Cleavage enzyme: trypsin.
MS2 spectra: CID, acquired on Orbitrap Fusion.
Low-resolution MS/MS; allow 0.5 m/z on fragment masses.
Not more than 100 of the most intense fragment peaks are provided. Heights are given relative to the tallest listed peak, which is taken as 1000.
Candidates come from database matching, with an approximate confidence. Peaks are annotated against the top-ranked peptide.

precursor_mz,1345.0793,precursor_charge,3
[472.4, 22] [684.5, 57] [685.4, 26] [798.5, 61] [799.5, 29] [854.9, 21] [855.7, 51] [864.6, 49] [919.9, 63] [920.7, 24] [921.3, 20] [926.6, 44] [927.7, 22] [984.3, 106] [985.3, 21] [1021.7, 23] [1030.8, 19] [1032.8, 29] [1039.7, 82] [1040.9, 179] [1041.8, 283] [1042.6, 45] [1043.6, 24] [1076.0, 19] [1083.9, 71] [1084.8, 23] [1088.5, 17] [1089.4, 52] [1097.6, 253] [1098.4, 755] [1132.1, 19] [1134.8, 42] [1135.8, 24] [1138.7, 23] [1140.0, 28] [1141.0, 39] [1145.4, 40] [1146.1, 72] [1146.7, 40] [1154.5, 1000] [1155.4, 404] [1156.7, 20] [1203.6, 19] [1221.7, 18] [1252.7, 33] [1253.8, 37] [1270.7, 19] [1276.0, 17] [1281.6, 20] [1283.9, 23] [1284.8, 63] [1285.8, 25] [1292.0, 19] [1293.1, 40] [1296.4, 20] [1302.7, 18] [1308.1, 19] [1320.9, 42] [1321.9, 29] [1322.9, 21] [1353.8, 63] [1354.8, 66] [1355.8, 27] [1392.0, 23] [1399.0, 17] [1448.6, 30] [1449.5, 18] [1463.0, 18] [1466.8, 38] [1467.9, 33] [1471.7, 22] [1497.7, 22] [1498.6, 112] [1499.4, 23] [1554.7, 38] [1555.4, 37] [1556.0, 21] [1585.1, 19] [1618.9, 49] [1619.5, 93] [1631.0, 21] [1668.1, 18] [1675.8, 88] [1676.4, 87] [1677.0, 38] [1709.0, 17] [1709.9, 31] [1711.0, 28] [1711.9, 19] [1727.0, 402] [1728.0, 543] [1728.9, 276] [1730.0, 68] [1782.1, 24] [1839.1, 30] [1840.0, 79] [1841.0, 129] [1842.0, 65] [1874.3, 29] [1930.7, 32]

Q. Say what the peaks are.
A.
y4: 472.4
y6 +PD: 684.5
y7 +N: 798.5
y8 +Q: 926.6
y9 +L: 1039.7
y10 +V: 1138.7
y11 +N: 1252.7
y12 +T: 1353.8
y13 +I: 1466.8
y15 +PY: 1727.0
y16 +I: 1840.0
y19^2 +ENI: 1098.4
b4: 1021.7
b5 +L: 1134.8
b7 +SV: 1320.9
b12^2: 984.3
b13^2 +N: 1040.9
b14^2 +I: 1097.6
b15^2 +I: 1154.5
b22^2: 1554.7
b24^2 +QN: 1675.8
y6+i: 685.4
y7+i: 799.5
y8+i: 927.7
b5+i: 1135.8
b7+i: 1321.9
y12+i: 1354.8
y13+i: 1467.9

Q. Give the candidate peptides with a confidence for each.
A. [TMTpro]-K[TMTpro]GQVLSVC[Carbamidomethyl]VEEENIIPYITNVLQNPDLALR (very high)

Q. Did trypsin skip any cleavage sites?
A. Yes: after K1 (1 in all).